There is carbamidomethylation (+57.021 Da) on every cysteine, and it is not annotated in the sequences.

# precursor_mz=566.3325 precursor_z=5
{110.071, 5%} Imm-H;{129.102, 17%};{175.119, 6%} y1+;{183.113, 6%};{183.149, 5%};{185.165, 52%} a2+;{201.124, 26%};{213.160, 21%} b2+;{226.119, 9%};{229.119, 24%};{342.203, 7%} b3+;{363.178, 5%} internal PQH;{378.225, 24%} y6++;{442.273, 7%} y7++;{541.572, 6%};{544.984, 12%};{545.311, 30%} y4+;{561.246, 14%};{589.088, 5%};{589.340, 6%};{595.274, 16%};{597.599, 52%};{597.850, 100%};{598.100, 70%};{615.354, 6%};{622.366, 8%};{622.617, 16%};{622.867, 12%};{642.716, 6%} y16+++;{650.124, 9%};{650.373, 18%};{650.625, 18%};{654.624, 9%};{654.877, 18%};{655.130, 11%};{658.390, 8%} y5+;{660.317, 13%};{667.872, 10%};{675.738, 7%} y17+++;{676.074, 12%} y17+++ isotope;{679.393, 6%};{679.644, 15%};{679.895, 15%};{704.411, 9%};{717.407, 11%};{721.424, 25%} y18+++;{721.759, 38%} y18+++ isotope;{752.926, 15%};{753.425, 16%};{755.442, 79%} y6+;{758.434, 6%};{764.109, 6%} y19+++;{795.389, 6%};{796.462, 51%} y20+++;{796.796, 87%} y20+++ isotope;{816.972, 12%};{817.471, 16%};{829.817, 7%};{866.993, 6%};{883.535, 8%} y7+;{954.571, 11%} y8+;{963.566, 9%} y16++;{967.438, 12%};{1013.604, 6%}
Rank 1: IVEVPQHVVHEK(me3)VTHVAKPIIQER
Match confidence: 0.75

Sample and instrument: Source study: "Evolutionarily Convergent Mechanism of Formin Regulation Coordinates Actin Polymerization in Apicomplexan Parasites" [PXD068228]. Sample from Toxoplasma gondii ME49. The sample: strain: ME49; extract: in-gel tryptic digest. Peptides were produced with trypsin as the protease. The instrument in this experiment was Orbitrap Eclipse.